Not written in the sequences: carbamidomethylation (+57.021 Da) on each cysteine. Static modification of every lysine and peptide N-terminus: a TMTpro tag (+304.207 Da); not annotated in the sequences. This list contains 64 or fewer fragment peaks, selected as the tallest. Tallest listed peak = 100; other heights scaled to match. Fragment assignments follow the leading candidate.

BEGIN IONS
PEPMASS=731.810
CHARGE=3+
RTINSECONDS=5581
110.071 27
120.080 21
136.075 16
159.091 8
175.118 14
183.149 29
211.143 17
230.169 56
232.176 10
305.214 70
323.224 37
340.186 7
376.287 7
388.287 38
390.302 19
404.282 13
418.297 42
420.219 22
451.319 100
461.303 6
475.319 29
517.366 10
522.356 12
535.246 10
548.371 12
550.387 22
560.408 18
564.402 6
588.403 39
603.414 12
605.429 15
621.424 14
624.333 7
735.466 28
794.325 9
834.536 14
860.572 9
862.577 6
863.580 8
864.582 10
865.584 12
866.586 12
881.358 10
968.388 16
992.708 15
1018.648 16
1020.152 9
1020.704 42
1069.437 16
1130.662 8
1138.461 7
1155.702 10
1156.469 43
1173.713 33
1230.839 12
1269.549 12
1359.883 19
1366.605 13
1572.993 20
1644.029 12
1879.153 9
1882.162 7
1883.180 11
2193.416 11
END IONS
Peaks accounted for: 305.214 = cleaved tag, 340.186 = int(PLE), 390.302 = a1, 418.297 = b1, 451.319 = y1, 475.319 = b2, 550.387 = y2, 560.408 = a3, 588.403 = b3, 603.414 = y3-H2O, 621.424 = y3, 624.333 = int(PLEVNA), 735.466 = y4, 834.536 = y5, 992.708 = a4, 1020.704 = b4, 1155.702 = y8-H2O, 1173.713 = y8, 1230.839 = b6, 1359.883 = b7, 1572.993 = b9, 1644.029 = b10, 2193.416 = prec
Suggested sequence: LGLKPLEVNAVK (0.99)
PTMs: only the fixed ones | Calculated monoisotopic mass: 2192.4078 Da | Backbone bonds with an ion: 10 of 11 | From protein: U4/U6.U5 tri-snRNP-associated protein 1 (Sart1, Q9Z315) | Organism: Mus musculus | Precursor neutral mass: 2192.408 Da | Order not fixed by the main ion series: P5-L6

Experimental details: The sample was sourced from Mus musculus. Experimental condition: material: chondrocytes; extract: total protein (unenriched); fraction: 11. The proteins were cleaved with trypsin. Data were collected on Orbitrap Fusion Lumos.